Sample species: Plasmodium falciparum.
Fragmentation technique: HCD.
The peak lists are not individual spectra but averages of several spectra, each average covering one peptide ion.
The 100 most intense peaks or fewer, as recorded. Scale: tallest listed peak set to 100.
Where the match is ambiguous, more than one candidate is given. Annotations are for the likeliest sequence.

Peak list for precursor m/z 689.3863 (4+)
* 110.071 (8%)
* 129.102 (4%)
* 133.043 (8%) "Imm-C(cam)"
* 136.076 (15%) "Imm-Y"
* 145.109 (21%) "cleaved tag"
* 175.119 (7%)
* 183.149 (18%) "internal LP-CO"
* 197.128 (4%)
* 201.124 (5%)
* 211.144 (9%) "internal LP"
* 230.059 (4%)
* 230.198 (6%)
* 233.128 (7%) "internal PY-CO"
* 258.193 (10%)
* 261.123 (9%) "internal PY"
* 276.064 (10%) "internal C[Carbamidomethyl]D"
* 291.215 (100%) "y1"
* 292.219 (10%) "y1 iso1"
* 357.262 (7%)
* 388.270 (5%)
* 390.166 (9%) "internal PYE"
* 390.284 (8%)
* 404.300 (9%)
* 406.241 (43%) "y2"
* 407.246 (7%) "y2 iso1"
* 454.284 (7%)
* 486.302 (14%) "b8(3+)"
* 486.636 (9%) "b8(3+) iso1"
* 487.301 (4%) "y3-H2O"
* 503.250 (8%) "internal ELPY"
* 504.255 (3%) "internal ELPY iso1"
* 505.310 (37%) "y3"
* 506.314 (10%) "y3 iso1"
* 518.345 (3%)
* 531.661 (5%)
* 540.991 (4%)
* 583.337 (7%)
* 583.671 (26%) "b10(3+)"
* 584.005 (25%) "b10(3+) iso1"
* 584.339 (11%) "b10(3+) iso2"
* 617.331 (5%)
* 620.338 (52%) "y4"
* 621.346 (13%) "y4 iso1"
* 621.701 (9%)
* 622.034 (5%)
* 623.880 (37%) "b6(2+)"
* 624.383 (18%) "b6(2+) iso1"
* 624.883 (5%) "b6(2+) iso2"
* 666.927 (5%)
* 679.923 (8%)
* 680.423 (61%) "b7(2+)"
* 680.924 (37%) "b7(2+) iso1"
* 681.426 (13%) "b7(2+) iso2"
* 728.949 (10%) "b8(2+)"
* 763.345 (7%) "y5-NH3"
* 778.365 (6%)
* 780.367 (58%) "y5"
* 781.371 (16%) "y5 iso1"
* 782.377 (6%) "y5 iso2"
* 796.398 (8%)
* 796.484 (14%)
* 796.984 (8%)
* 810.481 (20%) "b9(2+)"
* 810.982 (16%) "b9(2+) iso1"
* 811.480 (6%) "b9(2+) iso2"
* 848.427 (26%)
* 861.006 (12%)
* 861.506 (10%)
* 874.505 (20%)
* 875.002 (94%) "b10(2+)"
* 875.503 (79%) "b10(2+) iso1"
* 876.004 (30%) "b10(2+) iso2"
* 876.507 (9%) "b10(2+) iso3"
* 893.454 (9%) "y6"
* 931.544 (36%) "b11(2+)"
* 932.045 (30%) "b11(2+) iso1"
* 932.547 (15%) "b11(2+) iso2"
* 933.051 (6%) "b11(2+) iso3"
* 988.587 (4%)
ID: [iTRAQ4plex]-WK[iTRAQ4plex]EK[iTRAQ4plex]LELPYELLC[Carbamidomethyl]DVDK[iTRAQ4plex]
Confidence in the match: 0.99
Molecular formula: C116[13C]12H204N26[15N]4O34S | Calculated monoisotopic mass: 2753.5161 Da | Matched intensity: 82% | Bonds covered: 11 of 16 | Residues the ladder does not order: W1-E6